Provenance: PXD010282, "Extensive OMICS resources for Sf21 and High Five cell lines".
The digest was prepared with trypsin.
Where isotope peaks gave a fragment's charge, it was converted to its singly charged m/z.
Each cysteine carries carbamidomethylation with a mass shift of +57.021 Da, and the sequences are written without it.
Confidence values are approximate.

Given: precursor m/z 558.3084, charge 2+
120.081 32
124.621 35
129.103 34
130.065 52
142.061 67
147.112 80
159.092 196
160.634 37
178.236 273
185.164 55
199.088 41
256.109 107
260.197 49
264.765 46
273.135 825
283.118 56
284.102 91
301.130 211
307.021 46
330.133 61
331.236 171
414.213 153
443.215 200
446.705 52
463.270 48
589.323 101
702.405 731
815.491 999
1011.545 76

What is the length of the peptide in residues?
Number of residues: 9.

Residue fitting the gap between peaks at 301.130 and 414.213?
The distance between the peaks is 113.083, which fits the residue mass of leucine or isoleucine (L/I), 113.084.

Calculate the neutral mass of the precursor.
Result 1114.602 Da; calc: (m/z − 1.00728) × 2.

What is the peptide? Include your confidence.
NWILEEAIK, confident, 99%

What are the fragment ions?
y1 = 147.112; y2 = 260.197; y3 = 331.236; y5 = 589.323; y6 = 702.405; y7 = 815.491; b2 = 301.130; b3 = 414.213; y1-H2O = 129.103; b2-H2O = 283.118; b2-NH3 = 284.102; a2 = 273.135; int(EEA) = 330.133; int(LEEA) = 443.215; immonium W = 159.092